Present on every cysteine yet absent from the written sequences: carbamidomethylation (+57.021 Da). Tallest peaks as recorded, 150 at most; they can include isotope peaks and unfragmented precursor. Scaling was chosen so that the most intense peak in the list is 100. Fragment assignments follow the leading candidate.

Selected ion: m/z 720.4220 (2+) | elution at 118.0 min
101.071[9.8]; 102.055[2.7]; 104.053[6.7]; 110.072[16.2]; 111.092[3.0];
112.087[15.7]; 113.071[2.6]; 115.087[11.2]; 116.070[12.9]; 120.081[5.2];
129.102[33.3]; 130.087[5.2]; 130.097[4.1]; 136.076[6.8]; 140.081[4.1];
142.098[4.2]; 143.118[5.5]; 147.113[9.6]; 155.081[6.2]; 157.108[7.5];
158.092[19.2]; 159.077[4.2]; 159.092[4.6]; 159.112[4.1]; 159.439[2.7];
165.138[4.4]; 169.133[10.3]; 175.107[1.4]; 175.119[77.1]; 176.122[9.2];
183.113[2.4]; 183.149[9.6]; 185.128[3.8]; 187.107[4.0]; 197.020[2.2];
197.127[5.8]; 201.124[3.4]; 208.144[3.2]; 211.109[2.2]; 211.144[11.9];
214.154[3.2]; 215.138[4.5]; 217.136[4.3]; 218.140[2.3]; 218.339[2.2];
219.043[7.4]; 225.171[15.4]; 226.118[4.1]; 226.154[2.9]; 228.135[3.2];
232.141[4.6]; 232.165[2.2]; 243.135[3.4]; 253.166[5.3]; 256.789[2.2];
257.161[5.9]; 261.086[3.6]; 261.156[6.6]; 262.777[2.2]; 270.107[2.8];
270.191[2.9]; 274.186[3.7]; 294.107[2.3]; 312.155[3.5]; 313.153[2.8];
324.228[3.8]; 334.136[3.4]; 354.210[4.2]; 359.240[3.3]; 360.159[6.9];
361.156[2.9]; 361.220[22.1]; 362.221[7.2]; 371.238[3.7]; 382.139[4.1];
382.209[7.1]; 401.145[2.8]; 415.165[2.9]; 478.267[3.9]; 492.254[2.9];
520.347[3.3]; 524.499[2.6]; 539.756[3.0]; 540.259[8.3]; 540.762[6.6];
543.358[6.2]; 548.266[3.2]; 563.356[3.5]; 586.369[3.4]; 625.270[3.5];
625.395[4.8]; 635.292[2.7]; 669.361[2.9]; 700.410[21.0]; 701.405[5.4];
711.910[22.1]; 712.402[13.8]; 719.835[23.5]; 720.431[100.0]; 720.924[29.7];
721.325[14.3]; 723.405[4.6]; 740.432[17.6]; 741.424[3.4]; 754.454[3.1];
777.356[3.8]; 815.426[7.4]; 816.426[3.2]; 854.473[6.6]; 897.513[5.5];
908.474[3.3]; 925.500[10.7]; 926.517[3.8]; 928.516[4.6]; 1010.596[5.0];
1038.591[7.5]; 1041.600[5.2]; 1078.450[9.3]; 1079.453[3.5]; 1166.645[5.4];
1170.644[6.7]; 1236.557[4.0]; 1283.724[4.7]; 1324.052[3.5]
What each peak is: 175.119: y1 | 274.186: y2 | 586.369: y5 | 700.410: y6 | 815.426: y7 | 928.516: y8 | 1041.600: y9 | 1170.644: y10 | 1283.724: y11 | 270.191: b2 | 625.395: b5 | 740.432: b6 | 854.473: b7 | 925.500: b8 | 1038.591: b9 | 1166.645: b10 | 157.108: y1-H2O | 158.092: y1-NH3 | 257.161: y2-NH3 | 253.166: b2-NH3 | 382.209: b3-NH3 | 723.405: b6-NH3 | 908.474: b8-NH3 | 371.238: a3 | 897.513: a8 | 1010.596: a9 | 711.910: parent-NH3 2+ | 101.071: imm(Q) | 102.055: imm(E) | 112.087: imm(R-NH3) | 176.122: y1 M+1 | 816.426: y7 M+1
Best candidate: RLELLDNALQVR
Certainty: 0.99
Intensity explained: 33%; Bond coverage: 11 of 11; Observed mass: 1438.829 Da; Order taken from the database: none

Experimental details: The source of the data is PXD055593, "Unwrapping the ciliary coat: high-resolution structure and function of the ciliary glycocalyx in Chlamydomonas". The analysed material came from Chlamydomonas reinhardtii. The sample: strain: M32; genotype: wild type; material: isolated cilia. The protease used was trypsin. Note that the data were acquired on Q Exactive HF with HCD fragmentation.